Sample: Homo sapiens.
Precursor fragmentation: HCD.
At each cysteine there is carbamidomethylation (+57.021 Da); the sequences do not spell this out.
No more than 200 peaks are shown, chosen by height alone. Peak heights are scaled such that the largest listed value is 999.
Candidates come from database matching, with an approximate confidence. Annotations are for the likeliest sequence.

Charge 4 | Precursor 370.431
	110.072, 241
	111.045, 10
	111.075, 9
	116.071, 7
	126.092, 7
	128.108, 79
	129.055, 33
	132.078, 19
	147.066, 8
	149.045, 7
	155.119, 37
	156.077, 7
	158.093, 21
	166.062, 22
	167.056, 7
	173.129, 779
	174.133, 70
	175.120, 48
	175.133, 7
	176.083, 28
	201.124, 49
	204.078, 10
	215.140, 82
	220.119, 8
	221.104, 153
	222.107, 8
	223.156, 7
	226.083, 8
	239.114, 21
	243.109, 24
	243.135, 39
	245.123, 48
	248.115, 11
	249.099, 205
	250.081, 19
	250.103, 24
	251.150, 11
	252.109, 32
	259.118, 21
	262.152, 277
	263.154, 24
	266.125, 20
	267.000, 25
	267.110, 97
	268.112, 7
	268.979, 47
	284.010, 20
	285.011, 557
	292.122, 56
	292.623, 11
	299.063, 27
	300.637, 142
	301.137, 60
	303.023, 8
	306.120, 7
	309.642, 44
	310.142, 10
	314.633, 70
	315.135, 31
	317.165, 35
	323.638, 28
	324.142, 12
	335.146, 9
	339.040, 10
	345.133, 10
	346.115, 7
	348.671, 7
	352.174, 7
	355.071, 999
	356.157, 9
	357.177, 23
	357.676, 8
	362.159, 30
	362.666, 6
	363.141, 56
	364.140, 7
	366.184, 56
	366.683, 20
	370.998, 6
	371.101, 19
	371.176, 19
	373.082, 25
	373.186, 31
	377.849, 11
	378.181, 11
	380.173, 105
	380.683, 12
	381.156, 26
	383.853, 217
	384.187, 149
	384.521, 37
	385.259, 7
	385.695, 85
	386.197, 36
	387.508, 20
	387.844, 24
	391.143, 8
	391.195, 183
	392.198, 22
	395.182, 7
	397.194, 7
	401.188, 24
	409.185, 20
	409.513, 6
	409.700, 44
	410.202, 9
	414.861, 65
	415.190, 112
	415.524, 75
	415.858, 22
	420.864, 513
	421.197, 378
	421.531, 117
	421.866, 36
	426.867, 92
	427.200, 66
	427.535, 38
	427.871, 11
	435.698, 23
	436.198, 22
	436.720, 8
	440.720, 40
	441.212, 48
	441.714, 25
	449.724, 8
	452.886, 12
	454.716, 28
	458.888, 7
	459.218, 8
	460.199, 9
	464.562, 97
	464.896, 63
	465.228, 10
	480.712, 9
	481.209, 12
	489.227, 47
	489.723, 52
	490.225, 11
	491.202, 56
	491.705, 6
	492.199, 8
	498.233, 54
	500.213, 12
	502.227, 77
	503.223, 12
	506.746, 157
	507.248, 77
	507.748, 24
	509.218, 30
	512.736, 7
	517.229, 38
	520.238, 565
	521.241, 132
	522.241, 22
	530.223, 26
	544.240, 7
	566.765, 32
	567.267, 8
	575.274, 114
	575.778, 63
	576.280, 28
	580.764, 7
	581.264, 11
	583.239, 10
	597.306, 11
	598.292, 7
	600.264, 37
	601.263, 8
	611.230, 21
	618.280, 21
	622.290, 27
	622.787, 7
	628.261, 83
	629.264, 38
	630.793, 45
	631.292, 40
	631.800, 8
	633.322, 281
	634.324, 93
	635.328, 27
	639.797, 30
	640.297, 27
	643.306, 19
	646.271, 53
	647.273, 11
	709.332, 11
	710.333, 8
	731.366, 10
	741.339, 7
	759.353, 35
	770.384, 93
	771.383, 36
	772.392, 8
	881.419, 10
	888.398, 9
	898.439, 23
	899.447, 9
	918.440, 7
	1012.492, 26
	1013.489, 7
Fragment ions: 110.07 imm. H | 111.08 imm. H M+1 | 158.09 y1-NH3 | 173.13 a2 | 174.13 a2 M+1 | 175.12 y1 | 201.12 b2 | 215.14 internal IE-CO | 223.16 internal HI-CO | 239.11 internal EH-CO | 243.11 internal NQ | 243.14 internal IE | 245.12 y2-NH3 | 249.10 internal EH-H2O | 250.10 internal EH-H2O M+1 | 251.15 internal HI | 252.11 y4-NH3 2+ | 262.15 y2 | 263.15 y2 M+1 | 266.13 internal QH | 267.11 internal EH | 268.11 internal EH M+1 | 317.17 y5 2+ | 348.67 y11 4+ | 363.14 internal EHN-H2O | 373.19 y3-H2O | 381.16 internal EHN | 383.85 y9 3+ | 384.19 y9 3+ M+1 | 384.52 y9 3+ M+2 | 385.70 y6 2+ | 386.20 y6 2+ M+1 | 391.20 y3 | 392.20 y3 M+1 | 426.87 y10 3+ | 427.20 y10 3+ M+1 | 427.54 y10 3+ M+2 | 427.87 y10 3+ M+3 | 440.72 y7-H2O 2+ | 441.21 y7-NH3 2+ | 441.71 y7-NH3 2+ M+1 | 449.72 y7 2+ | 464.56 y11 3+ | 464.90 y11 3+ M+1 | 465.23 y11 3+ M+2 | 498.23 y8-NH3 2+ | 502.23 y4-H2O | 506.75 y8 2+ | 507.25 y8 2+ M+1 | 507.75 y8 2+ M+2 | 517.23 internal HNQH | 520.24 y4 | 521.24 y4 M+1 | 522.24 y4 M+2 | 566.77 y9-NH3 2+ | 567.27 y9-NH3 2+ M+1 | 575.27 y9 2+ | 575.78 y9 2+ M+1 | 576.28 y9 2+ M+2 | 581.26 b5 | 630.79 y10-H2O 2+ | 631.29 y10-H2O 2+ M+1 | 633.32 y5 | 634.32 y5 M+1 | 635.33 y5 M+2 | 639.80 y10 2+ | 640.30 y10 2+ M+1 | 709.33 b6 | 710.33 b6 M+1 | 770.38 y6 | 771.38 y6 M+1 | 772.39 y6 M+2 | 881.42 y7-NH3 | 898.44 y7 | 899.45 y7 M+1 | 1012.49 y8 | 1013.49 y8 M+1
Possible identities: {"SIEHNQHIEESR": "99%"}
Modifications: none; Calculated monoisotopic mass: 1477.6910 Da; Cleavages seen: 11 of 11; From protein: Protein Smaug homolog 1 (SAMD4A, Q9UPU9); Protein positions: 112-123; Organism: Homo sapiens; Neutral mass: 1477.695 Da